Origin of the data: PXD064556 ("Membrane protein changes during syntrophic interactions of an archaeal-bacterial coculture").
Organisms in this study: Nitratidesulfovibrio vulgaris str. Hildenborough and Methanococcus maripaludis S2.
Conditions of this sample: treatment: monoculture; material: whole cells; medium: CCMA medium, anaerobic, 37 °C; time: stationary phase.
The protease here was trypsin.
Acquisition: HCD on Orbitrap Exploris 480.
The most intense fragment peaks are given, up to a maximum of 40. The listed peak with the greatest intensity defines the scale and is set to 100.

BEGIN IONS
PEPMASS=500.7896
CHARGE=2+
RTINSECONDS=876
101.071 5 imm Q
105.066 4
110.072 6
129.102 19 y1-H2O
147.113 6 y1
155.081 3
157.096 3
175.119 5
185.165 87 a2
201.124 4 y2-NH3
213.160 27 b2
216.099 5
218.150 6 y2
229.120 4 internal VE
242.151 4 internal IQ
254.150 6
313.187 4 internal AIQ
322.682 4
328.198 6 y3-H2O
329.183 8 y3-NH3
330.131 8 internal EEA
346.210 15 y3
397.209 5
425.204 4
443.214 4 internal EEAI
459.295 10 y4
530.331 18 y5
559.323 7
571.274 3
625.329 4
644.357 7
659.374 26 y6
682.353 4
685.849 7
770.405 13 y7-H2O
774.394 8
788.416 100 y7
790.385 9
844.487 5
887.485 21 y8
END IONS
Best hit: LVEEAIQAK, 99%
Formula: C44H77N11O15 | Precursor error: +4.6 ppm | Matched intensity: 80% | Cleavages seen: 8 of 8 | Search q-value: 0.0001 | Precursor neutral mass: 999.565 Da